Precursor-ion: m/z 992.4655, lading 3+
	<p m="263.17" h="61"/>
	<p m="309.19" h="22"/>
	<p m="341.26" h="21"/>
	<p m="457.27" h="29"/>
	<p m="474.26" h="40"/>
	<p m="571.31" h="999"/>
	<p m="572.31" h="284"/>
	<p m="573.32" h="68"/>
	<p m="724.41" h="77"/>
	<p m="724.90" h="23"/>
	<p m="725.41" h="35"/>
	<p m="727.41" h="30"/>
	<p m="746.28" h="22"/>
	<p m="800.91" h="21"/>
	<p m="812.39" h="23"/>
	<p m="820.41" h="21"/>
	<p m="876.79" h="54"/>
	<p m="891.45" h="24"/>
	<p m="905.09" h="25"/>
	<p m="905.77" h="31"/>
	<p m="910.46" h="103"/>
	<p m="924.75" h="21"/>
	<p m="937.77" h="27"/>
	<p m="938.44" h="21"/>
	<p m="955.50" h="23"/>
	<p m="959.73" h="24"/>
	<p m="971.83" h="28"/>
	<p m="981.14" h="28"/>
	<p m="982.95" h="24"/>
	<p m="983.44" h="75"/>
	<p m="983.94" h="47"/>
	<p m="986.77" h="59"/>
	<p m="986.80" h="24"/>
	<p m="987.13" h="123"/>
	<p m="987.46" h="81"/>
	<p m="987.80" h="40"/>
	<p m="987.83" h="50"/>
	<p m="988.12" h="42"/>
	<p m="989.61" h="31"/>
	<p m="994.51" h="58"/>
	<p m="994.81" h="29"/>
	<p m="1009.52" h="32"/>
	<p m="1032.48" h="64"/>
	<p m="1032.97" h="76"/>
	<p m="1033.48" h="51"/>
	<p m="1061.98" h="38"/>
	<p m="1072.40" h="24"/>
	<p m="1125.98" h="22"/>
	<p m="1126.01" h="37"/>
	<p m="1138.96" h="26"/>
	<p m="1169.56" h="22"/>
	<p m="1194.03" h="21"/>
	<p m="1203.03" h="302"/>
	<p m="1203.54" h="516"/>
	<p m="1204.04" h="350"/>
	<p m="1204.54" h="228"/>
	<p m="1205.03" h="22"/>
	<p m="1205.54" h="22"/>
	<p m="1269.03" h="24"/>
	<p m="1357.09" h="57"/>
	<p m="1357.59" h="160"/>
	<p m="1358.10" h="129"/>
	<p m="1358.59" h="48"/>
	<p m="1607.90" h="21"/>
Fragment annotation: y5 571.31, b23++ 1203.54, y5 M+1 572.31, y2 263.17, b26++ 1357.09, y4 474.26, y4-NH3 457.27, b15++ 800.91, b4 341.26
Peptide call: AGIVVDKPPSTMQFEDDDHGPPAPPNPF, probability 0.90
Share of listed intensity explained: 39% | Backbone bonds with an ion: 5 of 27 | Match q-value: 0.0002 | Protein: Gamma-adducin (ADD3, Q9UEY8) | Protein's organism: Homo sapiens | Neutral mass: 2974.375 Da | Order taken from the database: A1-V4, V5-E15, D16-A23, P25-N26, P27-F28

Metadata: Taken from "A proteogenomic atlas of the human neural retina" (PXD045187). The sample comes from Homo sapiens. Retina homogenised, reduced/alkylated, in-solution digestion with trypsin, chymotrypsin or LysC+AspN; Evosep One C18 (30 samples/day), timsTOF Pro 2, positive mode dda-PASEF. The proteins underwent chymotrypsin digestion. MS instrument: timsTOF Pro 2. Low-resolution MS/MS; allow 0.5 m/z on fragment masses.